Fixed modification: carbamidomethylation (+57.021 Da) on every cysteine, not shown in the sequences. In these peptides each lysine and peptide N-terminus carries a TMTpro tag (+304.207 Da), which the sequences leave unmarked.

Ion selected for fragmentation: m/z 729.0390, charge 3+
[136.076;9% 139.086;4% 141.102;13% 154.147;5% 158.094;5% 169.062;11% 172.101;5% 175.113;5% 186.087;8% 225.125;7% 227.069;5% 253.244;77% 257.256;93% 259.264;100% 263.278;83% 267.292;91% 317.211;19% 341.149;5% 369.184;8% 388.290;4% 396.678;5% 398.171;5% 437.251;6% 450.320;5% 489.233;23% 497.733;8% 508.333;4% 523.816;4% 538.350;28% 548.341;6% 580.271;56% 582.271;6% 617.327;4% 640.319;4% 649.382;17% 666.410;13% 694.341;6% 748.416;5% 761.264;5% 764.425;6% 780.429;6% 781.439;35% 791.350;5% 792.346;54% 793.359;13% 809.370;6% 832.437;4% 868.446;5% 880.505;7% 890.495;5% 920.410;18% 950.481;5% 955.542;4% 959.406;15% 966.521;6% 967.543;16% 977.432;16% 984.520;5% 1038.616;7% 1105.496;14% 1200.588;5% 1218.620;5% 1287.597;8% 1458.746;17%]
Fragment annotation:
538.350,y2
666.410,y3
781.439,y4
880.505,y5
967.543,y6
580.271,b2
792.346,b4
920.410,b5
977.432,b6
1105.496,b7
649.382,y3-NH3
1287.597,b9-H2O
437.251,a1
Call: CDPDQGQLSVDQSK (99%)
Modified residues: only the fixed ones; Formula: C78[13C]14H151N21[15N]4O33S; Monoisotopic mass: 2184.0978 Da; Precursor error: -1.2 ppm; Share of listed intensity explained: 27%; Bond coverage: 10 of 13; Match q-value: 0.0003; Measured neutral mass: 2184.095 Da; Residues the ladder does not order: C1-D2, P3-D4, S13-K14

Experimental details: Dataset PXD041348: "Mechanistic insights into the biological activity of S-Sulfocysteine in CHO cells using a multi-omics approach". Source species: Cricetulus griseus. Conditions of this sample: run type: fraction series; strain: CHO-K1 GS; material: cells; extract: tryptic peptides, high pH reversed-phase fraction; fraction: fraction 1. The protease used was trypsin. Instrument of acquisition: timsTOF Pro.